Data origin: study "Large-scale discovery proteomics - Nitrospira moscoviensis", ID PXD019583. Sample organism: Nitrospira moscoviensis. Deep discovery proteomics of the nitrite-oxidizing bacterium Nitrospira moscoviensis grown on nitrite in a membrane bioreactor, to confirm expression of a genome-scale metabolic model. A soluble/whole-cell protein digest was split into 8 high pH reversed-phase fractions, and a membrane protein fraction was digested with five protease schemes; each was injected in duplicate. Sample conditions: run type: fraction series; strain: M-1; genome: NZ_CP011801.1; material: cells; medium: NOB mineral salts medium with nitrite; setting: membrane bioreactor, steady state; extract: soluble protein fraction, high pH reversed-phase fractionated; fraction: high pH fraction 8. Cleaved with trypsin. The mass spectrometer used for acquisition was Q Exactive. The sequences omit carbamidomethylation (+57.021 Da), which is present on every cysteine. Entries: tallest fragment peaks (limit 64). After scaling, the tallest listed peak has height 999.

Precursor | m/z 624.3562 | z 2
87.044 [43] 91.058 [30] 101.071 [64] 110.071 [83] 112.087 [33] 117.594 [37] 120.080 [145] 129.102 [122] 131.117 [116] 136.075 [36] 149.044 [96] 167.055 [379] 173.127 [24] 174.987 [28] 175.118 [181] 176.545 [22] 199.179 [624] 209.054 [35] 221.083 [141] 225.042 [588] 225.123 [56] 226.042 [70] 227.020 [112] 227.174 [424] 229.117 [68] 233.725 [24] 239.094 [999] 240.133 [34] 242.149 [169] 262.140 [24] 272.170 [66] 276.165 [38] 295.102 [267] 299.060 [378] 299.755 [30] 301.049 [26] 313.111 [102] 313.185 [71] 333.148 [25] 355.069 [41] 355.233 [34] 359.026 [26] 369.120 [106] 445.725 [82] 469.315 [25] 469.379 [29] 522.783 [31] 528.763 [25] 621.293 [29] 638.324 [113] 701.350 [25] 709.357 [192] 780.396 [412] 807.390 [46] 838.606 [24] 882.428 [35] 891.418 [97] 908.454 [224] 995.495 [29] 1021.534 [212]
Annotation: 101.071 is immonium Q | 112.087 is immonium R-17 | 120.080 is immonium F | 175.118 is y1 | 199.179 is a2 | 227.174 is b2 | 276.165 is y2 | 313.185 is int LQA | 355.233 is int ILQ | 445.725 is y8-18^2+ | 621.293 is y5-17 | 638.324 is y5 | 709.357 is y6 | 780.396 is y7 | 908.454 is y8 | 1021.534 is y9
Proposed sequence: LILQAASQFTR
Certainty: very high, 99%
Formula: C56H94N16O16 | Monoisotopic mass: 1246.7034 Da | Share of listed intensity explained: 38% | Bonds covered: 7 of 10 | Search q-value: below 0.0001 | Protein: Putative Ubiquinone/menaquinone biosynthesis methyltransferase UbiE (NITMOv2_4119, A0A0K2GHU6) | Precursor neutral mass: 1246.698 Da | Residues whose order the peaks leave open: S7-F9